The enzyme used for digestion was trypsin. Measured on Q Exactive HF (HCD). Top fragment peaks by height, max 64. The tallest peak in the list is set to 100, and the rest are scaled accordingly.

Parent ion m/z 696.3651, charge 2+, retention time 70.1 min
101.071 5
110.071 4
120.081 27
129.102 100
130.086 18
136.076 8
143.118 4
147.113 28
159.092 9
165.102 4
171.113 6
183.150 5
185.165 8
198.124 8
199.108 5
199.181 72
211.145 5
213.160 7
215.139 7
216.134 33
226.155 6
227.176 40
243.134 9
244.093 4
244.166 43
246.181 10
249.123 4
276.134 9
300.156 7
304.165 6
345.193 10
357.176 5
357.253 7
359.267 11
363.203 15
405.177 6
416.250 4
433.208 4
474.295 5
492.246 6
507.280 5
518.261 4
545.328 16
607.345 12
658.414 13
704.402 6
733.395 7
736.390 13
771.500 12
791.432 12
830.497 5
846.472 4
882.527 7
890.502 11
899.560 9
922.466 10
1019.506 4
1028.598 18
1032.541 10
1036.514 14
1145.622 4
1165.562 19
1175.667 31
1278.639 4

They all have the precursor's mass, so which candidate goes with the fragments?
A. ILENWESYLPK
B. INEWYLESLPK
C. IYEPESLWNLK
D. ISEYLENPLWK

Choice A, ILENWESYLPK. Ion types: b and y; matched: 10 for A, 5 for B, 2 for C and 2 for D.

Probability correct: 99%
Marked peaks:
ion	m/z
y1-H2O	129.102
y1-NH3	130.086
immonium Y	136.076
y1	147.113
immonium W	159.092
a2	199.181
y2-H2O	226.155
b2	227.176
y2	244.166
internal LEN	357.176
y3	357.253
y5	607.345
y6	736.390
y7	922.466
y8	1036.514
y9	1165.562
y10	1278.639